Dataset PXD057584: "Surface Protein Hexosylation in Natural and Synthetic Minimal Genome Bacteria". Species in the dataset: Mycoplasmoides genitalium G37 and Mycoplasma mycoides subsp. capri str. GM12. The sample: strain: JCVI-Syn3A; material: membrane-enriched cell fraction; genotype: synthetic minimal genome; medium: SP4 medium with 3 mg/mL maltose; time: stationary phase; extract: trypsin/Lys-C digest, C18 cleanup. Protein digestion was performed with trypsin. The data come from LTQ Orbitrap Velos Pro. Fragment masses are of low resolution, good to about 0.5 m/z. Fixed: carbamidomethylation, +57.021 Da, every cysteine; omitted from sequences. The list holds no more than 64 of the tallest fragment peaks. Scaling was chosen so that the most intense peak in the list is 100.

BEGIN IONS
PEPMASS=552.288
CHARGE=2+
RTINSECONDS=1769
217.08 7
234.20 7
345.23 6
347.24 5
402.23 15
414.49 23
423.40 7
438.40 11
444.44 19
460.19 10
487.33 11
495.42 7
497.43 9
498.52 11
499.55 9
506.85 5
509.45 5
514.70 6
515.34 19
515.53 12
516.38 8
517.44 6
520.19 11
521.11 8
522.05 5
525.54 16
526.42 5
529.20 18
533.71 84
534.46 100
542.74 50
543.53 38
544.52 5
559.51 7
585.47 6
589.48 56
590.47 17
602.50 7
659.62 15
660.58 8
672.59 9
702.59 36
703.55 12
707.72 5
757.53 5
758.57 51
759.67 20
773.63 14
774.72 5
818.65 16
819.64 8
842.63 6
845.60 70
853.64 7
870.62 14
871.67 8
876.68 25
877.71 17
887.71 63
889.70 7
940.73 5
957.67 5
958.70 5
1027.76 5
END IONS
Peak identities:
| m/z | ion |
|---|---|
| 234.20 | y2 |
| 347.24 | y3 |
| 589.48 | y5 |
| 702.59 | y6 |
| 773.63 | y7 |
| 887.71 | y8 |
| 444.44 | y8++ |
| 402.23 | b4 |
| 515.34 | b5 |
| 757.53 | b7 |
| 870.62 | b8 |
| 957.67 | b9 |
| 497.43 | b5-H2O |
| 853.64 | b8-NH3 |
| 940.73 | b9-NH3 |
| 842.63 | a8 |
| 590.47 | y5 M+1 |
| 703.55 | y6 M+1 |
| 774.72 | y7 M+1 |
| 871.67 | b8 M+1 |
Peptide call: SQ(+0.98)NAINQISK
Estimated probability: 0.98
PTMs: deamidation on Q2; Elemental formula: C45H78N14O18; Calculated monoisotopic mass: 1102.5619 Da; Share of listed intensity explained: 30%; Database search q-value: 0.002; Protein: Prolipoprotein (TS59_0679, A0AAE2JSY5); Measured neutral mass: 1102.561 Da; Residues the ladder does not order: S1-Q2, N6-Q7